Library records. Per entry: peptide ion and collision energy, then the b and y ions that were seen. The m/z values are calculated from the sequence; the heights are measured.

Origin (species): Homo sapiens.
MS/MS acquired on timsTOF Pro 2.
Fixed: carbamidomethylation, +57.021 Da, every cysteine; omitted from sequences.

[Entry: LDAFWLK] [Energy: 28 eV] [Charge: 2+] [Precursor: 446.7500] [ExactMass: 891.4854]
|Mass|Abund|annotation|
|---|---|---|
|446.276|100|y3|
|447.224|43|b4|
|779.409|42|y6|
|229.118|35|b2|
|664.382|35|y5|
|260.197|28|y2|
|593.345|26|y4|

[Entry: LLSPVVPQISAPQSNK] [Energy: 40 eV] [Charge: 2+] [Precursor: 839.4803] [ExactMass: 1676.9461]
|Mass|Abund|annotation|
|---|---|---|
|609.397|100|b6|
|314.207|57|b3|
|1069.564|52|y10|
|510.329|51|b5|
|348.188|45|y3|
|573.299|40|y5|
|1364.753|37|y13|
|706.450|35|b7|
|1168.632|34|y11|
|834.508|25|b8|
|644.336|25|y6|
|844.452|24|y8|
|1105.662|20|b11|
|731.368|19|y7|
|972.511|15|y9|
|947.592|15|b9|

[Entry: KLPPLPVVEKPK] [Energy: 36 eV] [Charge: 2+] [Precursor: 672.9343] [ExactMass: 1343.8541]
|Mass|Abund|annotation|
|---|---|---|
|244.166|100|y2|
|909.577|83|y8|
|549.376|79|b5|
|1006.630|78|y9|
|1103.682|73|y10|
|844.565|69|b8|
|1216.766|58|y11|
|796.493|53|y7|
|600.372|47|y5|

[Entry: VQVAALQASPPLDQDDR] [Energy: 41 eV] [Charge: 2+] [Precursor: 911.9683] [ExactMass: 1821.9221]
|Mass|Abund|annotation|
|---|---|---|
|582.361|100|b6|
|781.457|76|b8|
|955.448|76|y8|
|648.258|59|y5|
|405.173|54|y3|
|469.277|53|b5|
|1496.734|51|y14|
|710.420|51|b7|
|533.231|50|y4|
|858.395|50|y7|
|1042.480|48|y9|
|228.134|47|b2|
|868.489|47|b9|
|398.240|42|b4|
|1241.576|40|y11|
|1113.517|38|y10|
|1595.802|33|y15|
|290.146|32|y2|
|1354.660|26|y12|

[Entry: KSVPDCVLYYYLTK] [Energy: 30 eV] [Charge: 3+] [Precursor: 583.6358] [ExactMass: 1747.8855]
|Mass|Abund|annotation|
|---|---|---|
|412.255|100|b4|
|524.308|86|y4|
|786.381|81|b7|
|687.313|80|b6|
|850.435|65|y6|
|669.326|63|y10^2|
|1062.529|57|b9|
|264.145|57|b5^2|
|899.466|57|b8|
|687.371|56|y5|
|963.519|44|y7|
|482.263|18|y7^2|